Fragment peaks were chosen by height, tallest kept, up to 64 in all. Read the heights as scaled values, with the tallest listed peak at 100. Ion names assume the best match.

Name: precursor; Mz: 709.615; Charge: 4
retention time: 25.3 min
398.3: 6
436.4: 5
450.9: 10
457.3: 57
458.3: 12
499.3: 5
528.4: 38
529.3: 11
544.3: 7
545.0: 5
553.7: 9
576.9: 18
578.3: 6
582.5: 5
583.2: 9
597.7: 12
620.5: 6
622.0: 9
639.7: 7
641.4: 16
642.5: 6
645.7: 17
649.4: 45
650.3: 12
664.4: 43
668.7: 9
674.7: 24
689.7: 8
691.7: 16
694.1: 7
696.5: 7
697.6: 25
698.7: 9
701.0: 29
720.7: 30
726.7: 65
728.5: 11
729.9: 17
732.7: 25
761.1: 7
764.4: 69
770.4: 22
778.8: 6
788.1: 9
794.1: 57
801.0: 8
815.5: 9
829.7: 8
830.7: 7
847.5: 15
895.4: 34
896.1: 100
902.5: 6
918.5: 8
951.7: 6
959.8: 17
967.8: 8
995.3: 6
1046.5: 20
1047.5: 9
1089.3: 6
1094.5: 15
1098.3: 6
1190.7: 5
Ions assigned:
794.1  b21+++
457.3  y4+
649.4  b4+
528.4  y5+
895.4  y17++
732.7  b19+++
674.7  b17+++
729.9  y21+++
959.8  y18++
645.7  b16+++
641.4  y6+
1094.5  y21++
847.5  b6+
458.3  y4+ isotope
650.3  b4+ isotope
597.7  y17+++
728.5  y7+
529.3  y5+ isotope
622.0  b15+++
815.5  y8+
967.8  b16++
918.5  b7+
995.3  y19++
1098.3  b19++
902.5  y9+
778.8  y15++
578.3  b3+
642.5  y6+ isotope
Peptide call: (tmt)-SC(cam)TAPTAQPHDRPLTASSSLAPGQR (prob. 99%)
Protein match: Retinoic acid-induced protein 1 (RAI1, Q7Z5J4)
Organism: Homo sapiens

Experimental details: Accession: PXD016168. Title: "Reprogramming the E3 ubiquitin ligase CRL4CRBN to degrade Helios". organism=Homo sapiens. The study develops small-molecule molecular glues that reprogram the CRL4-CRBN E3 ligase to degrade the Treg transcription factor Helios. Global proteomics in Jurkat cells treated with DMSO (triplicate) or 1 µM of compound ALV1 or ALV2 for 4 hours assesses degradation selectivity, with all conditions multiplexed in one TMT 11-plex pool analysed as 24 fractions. The sample: run type: fraction series; strain: Jurkat; material: cells; health: T-cell acute lymphoblastic leukemia cell line; time: 4 hours; tmt channels: vehicle (DMSO) x3, ALV1 1 µM, ALV2 1 µM; fraction: 10. Peptides were generated by digestion with trypsin. MS instrument: Orbitrap Fusion Lumos | fragmentation: CID. Fragment m/z values are accurate only to about 0.5.